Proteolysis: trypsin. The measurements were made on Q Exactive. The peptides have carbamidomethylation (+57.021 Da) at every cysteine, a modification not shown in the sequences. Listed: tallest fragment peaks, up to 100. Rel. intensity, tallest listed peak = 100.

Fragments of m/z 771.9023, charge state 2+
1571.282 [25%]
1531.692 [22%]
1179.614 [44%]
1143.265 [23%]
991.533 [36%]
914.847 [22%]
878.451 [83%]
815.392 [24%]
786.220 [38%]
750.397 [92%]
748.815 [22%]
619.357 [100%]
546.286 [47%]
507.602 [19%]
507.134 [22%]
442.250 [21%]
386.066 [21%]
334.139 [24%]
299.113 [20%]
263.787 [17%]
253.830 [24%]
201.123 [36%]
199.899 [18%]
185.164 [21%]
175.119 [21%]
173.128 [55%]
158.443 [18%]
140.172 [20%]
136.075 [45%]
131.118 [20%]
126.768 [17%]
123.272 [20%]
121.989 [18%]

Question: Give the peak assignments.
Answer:
175.119  y1
619.357  y5
750.397  y6
878.451  y7
991.533  y8
1179.614  y10
201.123  b2
173.128  a2
136.075  immonium Y

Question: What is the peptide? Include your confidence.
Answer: SLYSTLQMPALYR, 99%

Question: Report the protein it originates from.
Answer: Farnesyl pyrophosphate synthase (FDPS, A0A671WL43), residues 332 to 344.

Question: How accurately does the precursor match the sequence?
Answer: theoretical_mz=771.9029; error=-0.7 ppm.

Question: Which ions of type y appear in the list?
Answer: y1, y5, y6, y7, y8 and y10.